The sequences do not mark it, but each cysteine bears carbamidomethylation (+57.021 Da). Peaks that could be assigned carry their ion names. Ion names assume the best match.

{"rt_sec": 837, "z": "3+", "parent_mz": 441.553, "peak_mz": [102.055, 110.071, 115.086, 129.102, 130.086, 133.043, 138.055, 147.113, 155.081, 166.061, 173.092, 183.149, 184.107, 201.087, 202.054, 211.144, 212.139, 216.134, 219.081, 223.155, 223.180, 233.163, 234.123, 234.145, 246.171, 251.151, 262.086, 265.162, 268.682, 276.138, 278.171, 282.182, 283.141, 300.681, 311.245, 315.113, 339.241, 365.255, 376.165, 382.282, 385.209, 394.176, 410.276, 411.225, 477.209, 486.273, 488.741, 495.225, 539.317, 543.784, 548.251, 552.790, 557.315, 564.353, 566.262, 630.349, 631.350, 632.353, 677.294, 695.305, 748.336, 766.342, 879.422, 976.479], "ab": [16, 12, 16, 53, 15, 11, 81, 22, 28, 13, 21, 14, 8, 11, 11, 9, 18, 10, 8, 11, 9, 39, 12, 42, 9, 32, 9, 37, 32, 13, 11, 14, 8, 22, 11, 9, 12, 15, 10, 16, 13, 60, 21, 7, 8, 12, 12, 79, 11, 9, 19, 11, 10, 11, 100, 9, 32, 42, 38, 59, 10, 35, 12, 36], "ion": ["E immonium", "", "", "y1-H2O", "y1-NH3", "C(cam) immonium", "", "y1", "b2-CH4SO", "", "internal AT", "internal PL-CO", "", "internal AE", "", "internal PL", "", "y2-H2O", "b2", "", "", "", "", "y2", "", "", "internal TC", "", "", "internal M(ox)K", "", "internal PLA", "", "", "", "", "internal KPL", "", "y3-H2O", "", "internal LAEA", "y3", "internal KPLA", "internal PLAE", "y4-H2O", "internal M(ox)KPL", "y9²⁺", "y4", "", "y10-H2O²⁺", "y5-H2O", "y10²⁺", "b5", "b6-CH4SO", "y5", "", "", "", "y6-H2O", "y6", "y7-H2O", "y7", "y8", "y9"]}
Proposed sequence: AM(ox)KPLAEATCSK - 0.99
Elemental formula: C54H95N15O19S2; Bond coverage: 10 of 11; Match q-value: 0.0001; Protein's organism: Pisum sativum; Observed mass: 1321.637 Da; Residues whose order the peaks leave open: A1-M2

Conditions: Source species: Lathyrus oleraceus. Recorded for this sample: material: chloroplast membrane fraction; extract: sucrose gradient membrane fraction, in-gel tryptic digest. Proteins were cut into peptides with trypsin. Measurements were performed with Orbitrap Eclipse as the instrument.